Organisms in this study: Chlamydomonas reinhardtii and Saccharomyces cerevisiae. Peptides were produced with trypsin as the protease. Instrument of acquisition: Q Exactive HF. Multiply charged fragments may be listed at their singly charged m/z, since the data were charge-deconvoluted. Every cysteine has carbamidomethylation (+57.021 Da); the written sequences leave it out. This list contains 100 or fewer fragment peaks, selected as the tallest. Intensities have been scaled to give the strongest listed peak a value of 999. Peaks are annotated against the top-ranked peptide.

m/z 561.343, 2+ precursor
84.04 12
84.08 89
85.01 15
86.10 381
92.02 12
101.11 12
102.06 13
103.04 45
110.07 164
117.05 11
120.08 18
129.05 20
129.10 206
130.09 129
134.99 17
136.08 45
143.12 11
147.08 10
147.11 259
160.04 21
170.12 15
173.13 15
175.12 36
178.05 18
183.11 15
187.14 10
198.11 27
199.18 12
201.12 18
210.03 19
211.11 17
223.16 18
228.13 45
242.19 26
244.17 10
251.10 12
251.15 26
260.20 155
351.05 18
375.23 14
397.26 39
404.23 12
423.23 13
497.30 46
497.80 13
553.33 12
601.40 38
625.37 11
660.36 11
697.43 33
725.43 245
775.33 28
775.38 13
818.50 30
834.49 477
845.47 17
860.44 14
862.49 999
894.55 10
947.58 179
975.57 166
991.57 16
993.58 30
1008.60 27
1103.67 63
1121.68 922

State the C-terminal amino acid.
K = lysine.

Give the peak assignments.
862.49 -> b7; 1121.68 -> p; 834.49 -> a7; 86.10 -> immonium L/I; 147.11 -> y1; 725.43 -> b6; 129.10 -> y1-H2O; 947.58 -> a8; 975.57 -> b8; 110.07 -> immonium H; 260.20 -> y2; 130.09 -> y1-NH3; 84.08 -> immonium K-NH3; 228.13 -> b2; 397.26 -> y3; 697.43 -> a6; 1008.60 -> y8; 251.15 -> int(HI); 242.19 -> y2-H2O; 223.16 -> int(HI-CO); 845.47 -> b7-NH3; 211.11 -> b2-NH3; 991.57 -> y8-NH3; 102.06 -> immonium E; 423.23 -> b7-NH3++; 101.11 -> immonium K; 84.04 -> immonium E-H2O; 625.37 -> y5; 894.55 -> y7

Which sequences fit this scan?
* LNLRVEHIK	99%

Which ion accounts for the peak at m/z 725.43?
For m/z 725.43, the assignment is b6: the first 6 residues (LNLRVE), charge 1+.